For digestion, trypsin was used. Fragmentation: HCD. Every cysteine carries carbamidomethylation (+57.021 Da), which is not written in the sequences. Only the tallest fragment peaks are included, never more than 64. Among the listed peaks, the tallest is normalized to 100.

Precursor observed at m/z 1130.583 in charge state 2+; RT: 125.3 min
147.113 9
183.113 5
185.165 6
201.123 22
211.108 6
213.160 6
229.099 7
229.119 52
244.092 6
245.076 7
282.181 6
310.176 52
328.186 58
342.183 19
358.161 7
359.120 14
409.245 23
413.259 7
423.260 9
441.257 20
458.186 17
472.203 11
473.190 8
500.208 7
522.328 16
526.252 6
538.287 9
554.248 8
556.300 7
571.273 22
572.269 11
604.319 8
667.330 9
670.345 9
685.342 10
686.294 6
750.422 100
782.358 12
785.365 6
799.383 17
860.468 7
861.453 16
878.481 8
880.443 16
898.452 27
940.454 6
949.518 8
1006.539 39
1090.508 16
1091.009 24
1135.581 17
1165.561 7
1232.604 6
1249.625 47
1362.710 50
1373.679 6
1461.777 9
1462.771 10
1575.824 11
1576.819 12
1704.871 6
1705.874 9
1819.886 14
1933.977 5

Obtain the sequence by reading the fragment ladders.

The uncharged mass of the precursor at m/z 1130.583 (2+) is 2259.151 Da.

y series, read from the C-terminus, starting from water plus a proton (19.018):
y1 147.113: +128.095 = K
y2 310.176: +163.063 = Y
y3 409.245: +99.069 = V
y4 522.328: +113.083 = L/I
y6 750.422: +228.094 = a gap consistent with D + L/I, or E + V, or M + P, or N + N
y7 878.481: +128.059 = Q
y8 949.518: +71.037 = A
y9 1006.539: +57.021 = G
y10 1135.581: +129.042 = E
y11 1249.625: +114.044 = N
y12 1362.710: +113.085 = L/I
y13 1461.777: +99.067 = V
y14 1575.824: +114.047 = N
y15 1704.871: +129.047 = E
y16 1819.886: +115.015 = D
Subtracting the last y ion from MH+: 440.27 = a gap, not read here

b series, read from the N-terminus, beginning at a proton (1.007):
b2 229.119: +228.112 = a gap consistent with D + L/I, or E + V, or M + P
b3 328.186: +99.067 = V
b5 556.300: +228.114 = a gap consistent with D + L/I, or E + V
b6 685.342: +129.042 = E
b7 799.383: +114.041 = N
b8 898.452: +99.069 = V

Between the cleavages of b 328.186 and y 1819.886, by the precursor mass: 113.09 = L/I

These steps get as far as <gap 228.112>VLDENVLNEGAQ<gap 228.094>LVYK, leaving the gaps open. L stands for leucine or isoleucine, which have the same mass.

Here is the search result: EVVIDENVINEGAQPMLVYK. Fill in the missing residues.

EV weighs 228.111, for the gap of 228.112.
PM weighs 228.093, for the gap of 228.094.
Calculated mass 2259.146 Da; observed 2259.151 Da.

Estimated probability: 99%
Interpreted peaks: 147.113: y1; 185.165: int(VI-CO); 201.123: a2; 211.108: b2-H2O; 213.160: int(VI); 229.099: int(PM); 229.119: b2; 244.092: int(EN); 245.076: int(DE); 310.176: y2; 328.186: b3; 342.183: int(PML); 358.161: int(IDE); 359.120: int(DEN); 409.245: y3; 423.260: b4-H2O; 441.257: int(PMLV); 458.186: int(DENV); 472.203: int(IDEN); 522.328: y4; 538.287: b5-H2O; 556.300: b5; 604.319: int(PMLVY); 667.330: b6-H2O; 685.342: b6; 750.422: y6; 782.358: b7-NH3; 799.383: b7; 861.453: y7-NH3; 878.481: y7; 880.443: b8-H2O; 898.452: b8; 949.518: y8; 1006.539: y9; 1135.581: y10; 1232.604: y11-NH3; 1249.625: y11; 1362.710: y12; 1461.777: y13; 1462.771: y13 13C; 1575.824: y14; 1576.819: y14 13C; 1704.871: y15; 1705.874: y15 13C; 1819.886: y16